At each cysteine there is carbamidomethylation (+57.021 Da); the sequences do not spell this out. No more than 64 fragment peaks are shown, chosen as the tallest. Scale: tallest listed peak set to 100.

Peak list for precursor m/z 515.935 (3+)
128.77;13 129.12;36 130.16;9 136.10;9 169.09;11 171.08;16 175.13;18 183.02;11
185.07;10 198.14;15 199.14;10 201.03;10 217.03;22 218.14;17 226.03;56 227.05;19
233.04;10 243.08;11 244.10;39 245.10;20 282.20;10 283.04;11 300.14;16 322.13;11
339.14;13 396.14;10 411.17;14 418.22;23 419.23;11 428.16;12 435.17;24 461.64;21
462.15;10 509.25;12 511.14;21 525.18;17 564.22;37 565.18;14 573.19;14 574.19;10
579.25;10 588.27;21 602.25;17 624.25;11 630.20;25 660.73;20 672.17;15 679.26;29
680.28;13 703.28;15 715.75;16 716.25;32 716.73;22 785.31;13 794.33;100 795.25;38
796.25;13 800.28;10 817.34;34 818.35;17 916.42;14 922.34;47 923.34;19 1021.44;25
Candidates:
  PQGLEVKDDEIFR [high]
Modifications: none
Calculated mass: 1544.7835 Da
Intensity explained: 45%
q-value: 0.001
Organism: Trichodesmium erythraeum
Fragment ions: 175.13 = y1, 198.14 = a2, 226.03 = b2, 283.04 = b3, 322.13 = y2, 396.14 = b4, 435.17 = y3, 461.64 = y7²⁺, 511.14 = y8²⁺, 525.18 = b5, 564.22 = y4, 565.18 = y4 M+1, 624.25 = b6, 660.73 = y11²⁺, 679.26 = y5, 680.28 = y5 M+1, 794.33 = y6, 795.25 = y6 M+1, 922.34 = y7, 923.34 = y7 M+1, 1021.44 = y8

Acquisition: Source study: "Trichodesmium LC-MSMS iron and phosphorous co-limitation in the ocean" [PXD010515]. The material is from Trichodesmium erythraeum IMS101. Recorded for this sample: strain: IMS101. The peptides result from digestion with trypsin. Data were collected on Orbitrap Fusion. MS2 resolution: low (0.5 m/z tolerance).